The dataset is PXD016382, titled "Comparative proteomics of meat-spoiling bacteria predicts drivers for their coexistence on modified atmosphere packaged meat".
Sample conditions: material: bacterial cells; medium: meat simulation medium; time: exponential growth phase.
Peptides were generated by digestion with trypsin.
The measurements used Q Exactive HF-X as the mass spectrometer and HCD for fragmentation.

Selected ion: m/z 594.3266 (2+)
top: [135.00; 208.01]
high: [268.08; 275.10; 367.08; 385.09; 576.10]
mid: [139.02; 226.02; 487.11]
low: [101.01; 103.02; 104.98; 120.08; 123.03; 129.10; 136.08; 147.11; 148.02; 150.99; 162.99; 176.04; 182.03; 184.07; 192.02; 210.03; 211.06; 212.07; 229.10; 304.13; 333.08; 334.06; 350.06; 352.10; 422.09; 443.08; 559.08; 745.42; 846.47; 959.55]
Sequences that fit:
1) NNLTENELIK, 90%
Modifications: none; Molecular formula: C50H86N14O19; Theoretical neutral mass: 1186.6194 Da; Precursor error: +16.2 ppm; Matched intensity: 6%; Bonds covered: 4 of 9; Source protein: Siderophore ABC transporter substrate-binding protein (RAK27_16225, A0AAW9K2Z2); Location: 271-280; Protein's organism: Carnobacterium maltaromaticum; Precursor neutral mass: 1186.639 Da; Residues whose order the peaks leave open: E5-I9
Ion assignments: {"y1-H2O": 129.10, "y1": 147.11, "b2-NH3": 212.07, "b2": 229.10, "y6": 745.42, "y7": 846.47, "y8": 959.55}